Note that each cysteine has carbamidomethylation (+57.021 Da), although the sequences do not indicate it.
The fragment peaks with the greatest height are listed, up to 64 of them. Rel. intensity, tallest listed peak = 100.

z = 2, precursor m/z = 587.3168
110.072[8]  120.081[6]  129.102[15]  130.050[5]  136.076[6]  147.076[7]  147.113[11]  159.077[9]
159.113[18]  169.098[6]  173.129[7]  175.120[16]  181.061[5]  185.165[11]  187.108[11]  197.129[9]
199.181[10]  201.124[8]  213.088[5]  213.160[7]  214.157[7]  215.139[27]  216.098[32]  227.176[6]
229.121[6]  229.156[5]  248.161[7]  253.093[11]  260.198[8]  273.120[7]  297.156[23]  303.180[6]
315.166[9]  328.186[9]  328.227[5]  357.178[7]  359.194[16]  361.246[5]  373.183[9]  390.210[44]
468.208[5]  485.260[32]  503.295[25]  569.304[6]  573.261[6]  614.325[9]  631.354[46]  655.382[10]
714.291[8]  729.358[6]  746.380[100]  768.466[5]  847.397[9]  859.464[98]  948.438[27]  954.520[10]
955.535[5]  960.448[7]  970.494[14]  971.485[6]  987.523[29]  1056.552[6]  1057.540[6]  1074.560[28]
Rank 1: VSQLDQISQR (0.99)
Calculated mass: 1172.6149 Da
Mass error: +3.5 ppm
Matched intensity: 65%
Backbone bonds with an ion: 9 of 9
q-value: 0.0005
Protein match: Acyl-coenzyme A oxidase (acox1, F1R071)
Protein positions: 581-590
Residues whose order the peaks leave open: none
Ion assignments: 175.120 -> y1, 303.180 -> y2, 390.210 -> y3, 503.295 -> y4, 631.354 -> y5, 746.380 -> y6, 859.464 -> y7, 987.523 -> y8, 1074.560 -> y9, 187.108 -> b2, 315.166 -> b3, 373.183 -> y3-NH3, 614.325 -> y5-NH3, 729.358 -> y6-NH3, 970.494 -> y8-NH3, 485.260 -> y8-H2O^2, 1056.552 -> y9-H2O, 1057.540 -> y9-NH3, 169.098 -> b2-H2O, 297.156 -> b3-H2O, 159.113 -> a2, 173.129 -> internal-IS-CO, 201.124 -> internal-IS, 216.098 -> internal-SQ, 229.121 -> internal-LD, 357.178 -> internal-QLD

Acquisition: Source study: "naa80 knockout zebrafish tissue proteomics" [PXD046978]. The sample was taken from Danio rerio. Sample conditions: material: gut; genotype: wild type. enzyme=trypsin. The peptide ions were fragmented by HCD; the mass spectrometer was Orbitrap Exploris 480.